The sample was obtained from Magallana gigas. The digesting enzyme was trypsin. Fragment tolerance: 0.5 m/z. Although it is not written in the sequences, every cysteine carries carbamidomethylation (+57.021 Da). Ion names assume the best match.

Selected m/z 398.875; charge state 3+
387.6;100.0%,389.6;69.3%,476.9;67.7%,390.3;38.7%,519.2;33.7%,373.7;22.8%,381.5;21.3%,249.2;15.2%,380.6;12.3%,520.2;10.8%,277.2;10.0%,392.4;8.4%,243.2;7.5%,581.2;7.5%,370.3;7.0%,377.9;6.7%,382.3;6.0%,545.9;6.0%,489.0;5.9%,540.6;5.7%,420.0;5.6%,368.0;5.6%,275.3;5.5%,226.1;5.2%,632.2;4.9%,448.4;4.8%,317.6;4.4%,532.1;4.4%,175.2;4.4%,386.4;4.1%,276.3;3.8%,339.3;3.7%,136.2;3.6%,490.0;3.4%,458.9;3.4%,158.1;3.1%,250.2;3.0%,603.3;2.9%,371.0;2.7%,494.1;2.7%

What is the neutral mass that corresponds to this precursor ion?
1193.603 Da = 3 × (m/z − 1.00728).

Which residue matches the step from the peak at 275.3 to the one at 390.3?
The gap equals 115.0 and corresponds to aspartate (D), which has a residue mass of 115.0.

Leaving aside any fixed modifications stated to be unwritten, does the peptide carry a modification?
No modification to report.

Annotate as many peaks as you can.
y(2) +KK 275.3
y(3) +D 390.3
y(6)^2 +YSV 370.3
y(7)^2 +V 420.0
y(8)^2 +G 448.4
y(9)^2 +G 476.9
b(2) +NQ 243.2
b(2)-NH3 226.1
imm Y 136.2

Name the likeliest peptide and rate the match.
NQGGVYSVDKK (confidence 99%)

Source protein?
Ig-like domain-containing protein (A0A8W8NE56), residues 571 to 581; it is shared, with other genes numbering 5.

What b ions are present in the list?
b2.

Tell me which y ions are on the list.
y2, y3, y6, y7, y8 and y9.